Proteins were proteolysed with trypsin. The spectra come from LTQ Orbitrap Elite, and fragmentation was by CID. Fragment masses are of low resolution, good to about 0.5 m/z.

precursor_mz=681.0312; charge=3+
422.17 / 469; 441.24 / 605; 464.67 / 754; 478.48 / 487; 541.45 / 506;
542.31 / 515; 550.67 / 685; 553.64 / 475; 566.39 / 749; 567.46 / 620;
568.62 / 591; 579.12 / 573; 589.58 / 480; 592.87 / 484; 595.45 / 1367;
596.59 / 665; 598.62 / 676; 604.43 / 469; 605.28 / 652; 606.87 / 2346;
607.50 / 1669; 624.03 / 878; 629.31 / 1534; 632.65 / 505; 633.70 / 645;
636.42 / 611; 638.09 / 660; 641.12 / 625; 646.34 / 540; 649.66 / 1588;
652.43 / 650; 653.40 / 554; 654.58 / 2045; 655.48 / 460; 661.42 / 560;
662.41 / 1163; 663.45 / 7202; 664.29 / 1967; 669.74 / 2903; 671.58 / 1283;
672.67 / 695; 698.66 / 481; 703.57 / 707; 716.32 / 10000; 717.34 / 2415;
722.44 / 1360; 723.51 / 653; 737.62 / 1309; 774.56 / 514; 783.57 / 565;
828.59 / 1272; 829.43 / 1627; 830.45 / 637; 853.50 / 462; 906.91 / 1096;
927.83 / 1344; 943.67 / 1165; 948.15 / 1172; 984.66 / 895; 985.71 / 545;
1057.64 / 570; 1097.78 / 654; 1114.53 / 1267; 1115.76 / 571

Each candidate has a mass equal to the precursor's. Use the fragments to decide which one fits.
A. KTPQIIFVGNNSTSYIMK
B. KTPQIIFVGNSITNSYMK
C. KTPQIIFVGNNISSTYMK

Choice C, KTPQIIFVGNNISSTYMK.

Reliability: 0.99
Identified fragments:
y3 441.24
y4 542.31
y5 629.31
y6 716.32
y7 829.43
y9 1057.64
y10 1114.53
y11²⁺ 607.50
y13²⁺ 737.62
y16²⁺ 906.91
b7 828.59
b9 984.66
b11²⁺ 606.87
b12²⁺ 663.45
b12-H2O²⁺ 654.58
b17²⁺ or y17-H2O²⁺ 948.15
y6 13C 717.34
y7 13C 830.45
b9 13C 985.71